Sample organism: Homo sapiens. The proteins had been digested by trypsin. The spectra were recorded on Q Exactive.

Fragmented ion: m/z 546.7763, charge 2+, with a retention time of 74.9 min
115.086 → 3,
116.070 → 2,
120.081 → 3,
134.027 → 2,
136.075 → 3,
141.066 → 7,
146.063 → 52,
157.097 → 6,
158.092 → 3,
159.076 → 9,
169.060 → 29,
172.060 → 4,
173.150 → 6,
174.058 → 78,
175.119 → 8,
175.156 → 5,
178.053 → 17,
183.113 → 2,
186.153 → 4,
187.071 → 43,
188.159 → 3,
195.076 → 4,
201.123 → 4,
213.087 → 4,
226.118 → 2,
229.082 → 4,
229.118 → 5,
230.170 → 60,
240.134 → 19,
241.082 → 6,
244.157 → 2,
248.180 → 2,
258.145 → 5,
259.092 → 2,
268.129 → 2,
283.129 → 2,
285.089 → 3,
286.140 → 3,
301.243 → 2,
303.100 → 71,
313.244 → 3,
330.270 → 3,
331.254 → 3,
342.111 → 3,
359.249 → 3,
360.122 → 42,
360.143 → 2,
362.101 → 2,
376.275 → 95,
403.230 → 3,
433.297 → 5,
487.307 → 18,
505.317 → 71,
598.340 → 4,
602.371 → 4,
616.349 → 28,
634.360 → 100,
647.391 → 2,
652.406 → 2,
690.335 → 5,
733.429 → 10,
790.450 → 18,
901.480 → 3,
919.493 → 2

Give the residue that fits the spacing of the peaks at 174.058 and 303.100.
They sit 129.042 apart, and that matches glutamate (E) (residue mass 129.043).

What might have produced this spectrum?
(+42.01)-MEGVEEK(+229.16) [99%]

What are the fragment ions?
- y1, 376.275
- y2, 505.317
- y3, 634.360
- y4, 733.429
- y5, 790.450
- y6, 919.493
- b1, 174.058
- b2, 303.100
- b3, 360.122
- y1-NH3, 359.249
- y2-H2O, 487.307
- y3-H2O, 616.349
- y6-H2O, 901.480
- b2-H2O, 285.089
- b3-H2O, 342.111
- a1, 146.063
- internal GV, 157.097
- internal EG-CO, 159.076
- internal EG-H2O, 169.060
- internal EG, 187.071
- internal VE-CO, 201.123
- internal VE, 229.118
- internal EE-H2O, 241.082
- internal EE, 259.092
- internal EGV-H2O, 268.129
- internal EGV, 286.140
- tag ion, 230.170